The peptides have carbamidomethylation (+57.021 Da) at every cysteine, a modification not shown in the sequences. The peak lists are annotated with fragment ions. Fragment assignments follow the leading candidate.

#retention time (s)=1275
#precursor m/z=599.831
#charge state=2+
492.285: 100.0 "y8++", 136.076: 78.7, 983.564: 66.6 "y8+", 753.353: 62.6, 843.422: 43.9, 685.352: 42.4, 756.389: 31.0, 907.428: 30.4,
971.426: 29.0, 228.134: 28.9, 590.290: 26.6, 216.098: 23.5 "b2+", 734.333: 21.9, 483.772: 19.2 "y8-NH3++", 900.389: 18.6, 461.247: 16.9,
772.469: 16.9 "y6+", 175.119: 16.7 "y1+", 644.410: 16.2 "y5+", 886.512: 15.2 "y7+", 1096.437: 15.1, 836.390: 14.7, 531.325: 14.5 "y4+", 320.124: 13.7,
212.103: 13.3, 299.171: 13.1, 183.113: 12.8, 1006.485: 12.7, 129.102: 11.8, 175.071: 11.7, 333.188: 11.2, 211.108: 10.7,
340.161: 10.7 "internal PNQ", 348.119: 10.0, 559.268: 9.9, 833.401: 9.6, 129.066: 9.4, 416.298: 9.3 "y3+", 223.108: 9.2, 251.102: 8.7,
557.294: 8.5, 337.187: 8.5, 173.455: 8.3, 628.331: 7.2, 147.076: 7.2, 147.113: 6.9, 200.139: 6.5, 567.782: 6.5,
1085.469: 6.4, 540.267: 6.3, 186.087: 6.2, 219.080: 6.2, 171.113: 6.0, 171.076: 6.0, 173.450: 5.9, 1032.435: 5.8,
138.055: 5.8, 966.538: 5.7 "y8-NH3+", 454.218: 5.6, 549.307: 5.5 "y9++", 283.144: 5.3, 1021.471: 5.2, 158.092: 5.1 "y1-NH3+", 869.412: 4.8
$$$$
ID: TNPNQIDIKR
Est. probability: 99%
Mods: none | Matched intensity: 30% | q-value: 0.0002 | Source protein: Indolepyruvate oxidoreductase subunit IorA (iorA, A0AA86DXY5) | Organism: Sulfurospirillum multivorans

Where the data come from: The study covers Sulfurospirillum multivorans and Sulfurospirillum cavolei NBRC 109482. Conditions of this sample: material: cells; extract: crude extract, short SDS gel cleanup. For digestion, trypsin was used. Spectra from Orbitrap Fusion, fragmentation method HCD.